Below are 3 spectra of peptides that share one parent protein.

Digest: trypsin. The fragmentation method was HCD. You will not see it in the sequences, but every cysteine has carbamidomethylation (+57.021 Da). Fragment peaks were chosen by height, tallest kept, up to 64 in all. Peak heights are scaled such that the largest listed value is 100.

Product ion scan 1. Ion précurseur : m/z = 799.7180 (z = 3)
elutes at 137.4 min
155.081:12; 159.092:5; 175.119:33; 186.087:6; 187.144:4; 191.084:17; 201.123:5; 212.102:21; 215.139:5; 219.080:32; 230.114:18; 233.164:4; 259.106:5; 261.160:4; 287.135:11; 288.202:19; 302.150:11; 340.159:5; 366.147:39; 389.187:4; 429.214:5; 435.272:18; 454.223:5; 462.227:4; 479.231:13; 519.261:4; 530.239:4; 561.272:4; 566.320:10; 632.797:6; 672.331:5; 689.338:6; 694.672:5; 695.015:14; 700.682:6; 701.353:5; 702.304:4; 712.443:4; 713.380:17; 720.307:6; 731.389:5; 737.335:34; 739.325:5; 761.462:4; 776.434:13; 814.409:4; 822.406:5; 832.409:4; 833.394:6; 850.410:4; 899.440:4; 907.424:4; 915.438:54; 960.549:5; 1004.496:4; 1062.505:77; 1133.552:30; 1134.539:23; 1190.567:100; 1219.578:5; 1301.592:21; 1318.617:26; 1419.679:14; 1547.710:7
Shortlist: {"M(ox)AFLSNGIGATQGAFDSFMFLR": "99%"}
Identified fragments: {"y1 +R": 175.119, "y2 +L": 288.202, "y3 +F": 435.272, "y4 +M": 566.320, "y5 +F": 713.380, "y7 +DS": 915.438, "y8 +F": 1062.505, "y9 +A": 1133.552, "y10 +G": 1190.567, "y11 +Q": 1318.617, "y12 +T": 1419.679, "y14 +GA": 1547.710, "b2 +M(ox)A": 219.080, "b3 +F": 366.147, "b4 +L": 479.231, "b7 +SNG": 737.335, "b8 +I": 850.410, "b9 +G": 907.424, "y11-NH3": 1301.592, "y15-NH3^2": 822.406, "b2-CH4SO": 155.081, "b3-CH4SO": 302.150, "b7-NH3": 720.307, "b8-H2O": 832.409, "b8-NH3": 833.394, "a2": 191.084, "int. QG": 186.087, "int. LS": 201.123, "int. TQ-H2O": 212.102, "int. TQ": 230.114, "int. FL-CO": 233.164, "int. SNG": 259.106, "int. FL": 261.160, "int. TQG": 287.135}

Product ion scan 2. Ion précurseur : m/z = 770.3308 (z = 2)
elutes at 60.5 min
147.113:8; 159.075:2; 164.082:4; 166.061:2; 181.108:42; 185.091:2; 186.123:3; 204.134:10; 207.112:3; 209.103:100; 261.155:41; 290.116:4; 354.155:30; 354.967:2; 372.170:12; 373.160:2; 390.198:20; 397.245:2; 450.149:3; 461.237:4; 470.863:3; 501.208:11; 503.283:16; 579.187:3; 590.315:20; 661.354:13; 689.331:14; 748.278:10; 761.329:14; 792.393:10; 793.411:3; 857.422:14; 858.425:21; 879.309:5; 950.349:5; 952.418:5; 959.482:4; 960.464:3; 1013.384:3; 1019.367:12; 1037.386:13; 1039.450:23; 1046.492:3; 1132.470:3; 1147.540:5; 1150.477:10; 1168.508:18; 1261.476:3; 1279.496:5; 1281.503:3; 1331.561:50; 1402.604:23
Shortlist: {"HAYESCMASLEGGK": "99%"}
Identified fragments: {"y1 +K": 147.113, "y2 +G": 204.134, "y3 +G": 261.155, "y4 +E": 390.198, "y5 +L": 503.283, "y6 +S": 590.315, "y7 +A": 661.354, "y8 +M": 792.393, "y9 +C": 952.418, "y10 +S": 1039.450, "y11 +E": 1168.508, "y12 +Y": 1331.561, "y13 +A": 1402.604, "b2 +HA": 209.103, "b3 +Y": 372.170, "b4 +E": 501.208, "b6 +SC": 748.278, "b7 +M": 879.309, "b8 +A": 950.349, "b9 +S": 1037.386, "b10 +L": 1150.477, "b11 +E": 1279.496, "y2-H2O": 186.123, "b3-H2O": 354.155, "b9-H2O": 1019.367, "b10-H2O": 1132.470, "b11-H2O": 1261.476, "a2": 181.108, "prec-H2O^2": 761.329, "int. AS": 159.075, "int. MAS": 290.116, "int. SCMA": 450.149}

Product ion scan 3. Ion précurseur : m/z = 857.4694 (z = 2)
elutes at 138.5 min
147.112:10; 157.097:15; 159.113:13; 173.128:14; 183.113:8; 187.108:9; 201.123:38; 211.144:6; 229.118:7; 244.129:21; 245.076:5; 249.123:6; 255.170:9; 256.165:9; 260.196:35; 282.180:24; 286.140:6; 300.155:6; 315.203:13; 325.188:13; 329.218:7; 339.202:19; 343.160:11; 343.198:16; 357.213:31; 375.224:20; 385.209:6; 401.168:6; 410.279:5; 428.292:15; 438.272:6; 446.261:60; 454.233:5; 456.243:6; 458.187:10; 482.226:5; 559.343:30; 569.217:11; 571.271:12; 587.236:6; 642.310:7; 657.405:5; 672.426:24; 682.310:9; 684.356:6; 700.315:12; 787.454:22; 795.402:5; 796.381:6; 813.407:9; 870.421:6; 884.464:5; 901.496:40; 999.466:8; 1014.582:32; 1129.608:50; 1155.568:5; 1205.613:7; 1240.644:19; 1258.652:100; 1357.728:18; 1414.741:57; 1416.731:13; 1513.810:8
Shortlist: {"LSVGVEDLNDLIADLK": "99%"}
Identified fragments: {"y1 +K": 147.112, "y2 +L": 260.196, "y3 +D": 375.224, "y4 +A": 446.261, "y5 +I": 559.343, "y6 +L": 672.426, "y7 +D": 787.454, "y8 +N": 901.496, "y9 +L": 1014.582, "y10 +D": 1129.608, "y11 +E": 1258.652, "y12 +V": 1357.728, "y13 +G": 1414.741, "y14 +V": 1513.810, "b2 +LS": 201.123, "b4 +VG": 357.213, "y8-NH3": 884.464, "y11-H2O": 1240.644, "b2-H2O": 183.113, "b3-H2O": 282.180, "b4-H2O": 339.202, "b5-H2O": 438.272, "a2": 173.128, "a4": 329.218, "int. VG": 157.097, "int. SV-CO": 159.113, "int. SV": 187.108, "int. VE": 229.118, "int. SVG": 244.129, "int. ED": 245.076, "int. VGV": 256.165, "int. GVE": 286.140, "int. IAD": 300.155, "int. DLN": 343.160, "int. SVGV": 343.198, "int. VGVE": 385.209, "int. GVED": 401.168, "int. LNDL": 456.243, "int. DLND": 458.187}

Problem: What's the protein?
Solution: Cystathionine gamma-synthase (B9G79_00685, A0A1Z3ND33, Bdellovibrio bacteriovorus).

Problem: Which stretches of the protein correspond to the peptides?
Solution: HAYESCMASLEGGK (57-70), MAFLSNGIGATQGAFDSFMFLR (223-244), LSVGVEDLNDLIADLK (363-378).

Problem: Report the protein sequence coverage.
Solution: Residue count: 52 covered of 384 total (14%).